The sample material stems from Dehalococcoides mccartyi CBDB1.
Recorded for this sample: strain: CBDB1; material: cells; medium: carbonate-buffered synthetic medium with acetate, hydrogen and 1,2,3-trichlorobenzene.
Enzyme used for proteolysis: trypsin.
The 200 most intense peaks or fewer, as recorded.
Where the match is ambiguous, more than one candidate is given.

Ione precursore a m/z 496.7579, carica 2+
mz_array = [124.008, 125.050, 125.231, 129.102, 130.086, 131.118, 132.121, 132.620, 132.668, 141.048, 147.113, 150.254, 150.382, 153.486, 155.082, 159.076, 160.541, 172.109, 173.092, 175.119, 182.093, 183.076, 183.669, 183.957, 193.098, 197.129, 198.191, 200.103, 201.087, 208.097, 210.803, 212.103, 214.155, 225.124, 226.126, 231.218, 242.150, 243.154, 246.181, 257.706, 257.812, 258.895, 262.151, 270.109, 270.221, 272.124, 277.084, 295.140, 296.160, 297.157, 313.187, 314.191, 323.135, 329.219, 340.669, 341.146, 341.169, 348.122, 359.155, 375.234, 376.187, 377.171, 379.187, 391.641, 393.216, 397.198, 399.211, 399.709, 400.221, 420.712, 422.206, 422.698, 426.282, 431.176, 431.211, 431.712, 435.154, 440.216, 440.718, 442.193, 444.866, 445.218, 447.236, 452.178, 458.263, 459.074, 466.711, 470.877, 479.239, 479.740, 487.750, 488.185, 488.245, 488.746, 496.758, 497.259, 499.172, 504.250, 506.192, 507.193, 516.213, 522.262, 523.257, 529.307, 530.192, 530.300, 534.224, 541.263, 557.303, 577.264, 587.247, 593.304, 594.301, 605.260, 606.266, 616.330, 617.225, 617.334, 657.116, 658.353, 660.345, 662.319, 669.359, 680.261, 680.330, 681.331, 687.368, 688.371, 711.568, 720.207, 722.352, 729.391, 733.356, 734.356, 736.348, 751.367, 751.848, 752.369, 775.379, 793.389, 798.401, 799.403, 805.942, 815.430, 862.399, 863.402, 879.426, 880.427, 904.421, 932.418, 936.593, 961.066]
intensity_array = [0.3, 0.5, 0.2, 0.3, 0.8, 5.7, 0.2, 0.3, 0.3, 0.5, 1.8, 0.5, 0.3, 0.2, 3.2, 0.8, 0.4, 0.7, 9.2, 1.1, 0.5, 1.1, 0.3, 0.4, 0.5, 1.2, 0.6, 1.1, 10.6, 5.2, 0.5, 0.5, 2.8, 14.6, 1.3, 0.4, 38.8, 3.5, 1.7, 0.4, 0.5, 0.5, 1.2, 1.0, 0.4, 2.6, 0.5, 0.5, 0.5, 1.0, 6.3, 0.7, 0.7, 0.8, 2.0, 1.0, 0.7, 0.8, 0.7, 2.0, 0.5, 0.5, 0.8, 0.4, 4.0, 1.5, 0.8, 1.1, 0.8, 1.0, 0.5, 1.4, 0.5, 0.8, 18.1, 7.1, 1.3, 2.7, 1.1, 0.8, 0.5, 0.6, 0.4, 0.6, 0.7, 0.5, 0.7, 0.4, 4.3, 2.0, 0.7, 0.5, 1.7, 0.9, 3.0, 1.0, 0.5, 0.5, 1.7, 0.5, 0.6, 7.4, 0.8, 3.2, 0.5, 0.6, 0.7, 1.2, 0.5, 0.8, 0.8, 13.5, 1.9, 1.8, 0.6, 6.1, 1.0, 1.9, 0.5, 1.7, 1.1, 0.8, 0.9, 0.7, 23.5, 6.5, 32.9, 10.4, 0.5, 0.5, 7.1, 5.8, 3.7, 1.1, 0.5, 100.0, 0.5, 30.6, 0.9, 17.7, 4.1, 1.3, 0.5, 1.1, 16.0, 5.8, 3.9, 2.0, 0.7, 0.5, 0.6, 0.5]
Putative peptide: LQASAEM[Oxidation]VK (0.99)
Formula: C41H73N11O15S | Calculated mass: 991.5008 Da | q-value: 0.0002 | Organism: Dehalococcoides mccartyi | Residues the ladder does not order: none
Explained peaks: y7 at 751.367, b2 at 242.150, y7-CH4SO at 687.368, y7 isotope at 752.369, y6 at 680.330, y8-H2O++ at 431.211, y8-NH3 at 862.399, b2-NH3 at 225.124, internal AE at 201.087, y7-CH4SO isotope at 688.371, internal AE-CO at 173.092, y4 at 522.262, y8-H2O++ isotope at 431.712, y6 isotope at 681.331, b3 at 313.187, y6-CH4SO at 616.330, y8-NH3 isotope at 863.402, y3 at 393.216, y8 at 879.426, y7-H2O at 733.356, b2 isotope at 243.154, precursor++ at 496.758, a2 at 214.155, y8++ at 440.216, y8 isotope at 880.427, y6++ at 340.669, y6-CH4SO isotope at 617.334, y1 at 147.113, y2 at 246.181, precursor-NH3++ at 488.245, b2-NH3 isotope at 226.126, internal SAEM[Oxidation] at 435.154, internal QA at 200.103, y7-H2O isotope at 734.356, y8++ isotope at 440.718, y8-CH4SO at 815.430, internal AE-H2O at 183.076, precursor++ isotope at 497.259, precursor-NH3++ isotope at 488.746, internal AEM[Oxidation] at 348.122, y3-CH4SO at 329.219, y6-H2O at 662.319, internal AS at 159.076, y1-NH3 at 130.086, b4 at 400.221, precursor-H2O++ at 487.750, b3 isotope at 314.191, y4-CH4SO at 458.263, y6++ isotope at 341.169, internal QA-CO at 172.109, internal ASAE at 359.155, b3-NH3 at 296.160, y4-H2O at 504.250, y7++ at 376.187, internal EM[Oxidation] at 277.084, y1-H2O at 129.102